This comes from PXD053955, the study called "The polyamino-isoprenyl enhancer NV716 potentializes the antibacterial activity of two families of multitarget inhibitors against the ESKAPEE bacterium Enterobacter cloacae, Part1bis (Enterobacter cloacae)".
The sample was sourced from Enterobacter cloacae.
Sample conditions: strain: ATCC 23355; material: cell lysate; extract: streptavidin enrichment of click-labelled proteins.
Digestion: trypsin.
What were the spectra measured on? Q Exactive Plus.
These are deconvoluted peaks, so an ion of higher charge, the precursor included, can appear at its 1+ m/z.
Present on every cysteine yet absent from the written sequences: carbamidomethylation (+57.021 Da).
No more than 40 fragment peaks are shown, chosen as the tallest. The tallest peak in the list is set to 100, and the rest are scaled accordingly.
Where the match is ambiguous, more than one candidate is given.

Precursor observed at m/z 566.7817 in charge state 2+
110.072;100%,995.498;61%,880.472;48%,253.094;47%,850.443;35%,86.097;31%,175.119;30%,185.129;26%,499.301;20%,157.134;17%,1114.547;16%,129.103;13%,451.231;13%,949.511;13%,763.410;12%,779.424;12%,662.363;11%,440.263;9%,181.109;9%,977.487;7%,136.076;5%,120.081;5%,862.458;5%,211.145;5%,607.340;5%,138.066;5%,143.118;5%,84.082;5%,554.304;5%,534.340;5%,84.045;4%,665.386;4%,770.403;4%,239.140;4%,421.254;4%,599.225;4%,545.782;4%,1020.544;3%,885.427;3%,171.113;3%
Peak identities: 175.119: y1 +R, 421.254: y3 +FV, 534.340: y4 +L, 665.386: y5 +M, 779.424: y6 +N, 880.472: y7 +T, 995.498: y8 +D, 253.094: b2 +HD, 599.225: b5 +TNM, 862.458: y7-18, 977.487: y8-18, 86.097: Imm-L/I, 110.072: Imm-H, 120.081: Imm-F
Proposed sequence: HDTNMLFVR (confidence 99%)
PTMs: none
Formula: C49H77N15O14S
Share of listed intensity explained: 59%
Bonds covered: 7 of 8
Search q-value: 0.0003
Precursor neutral mass: 1131.549 Da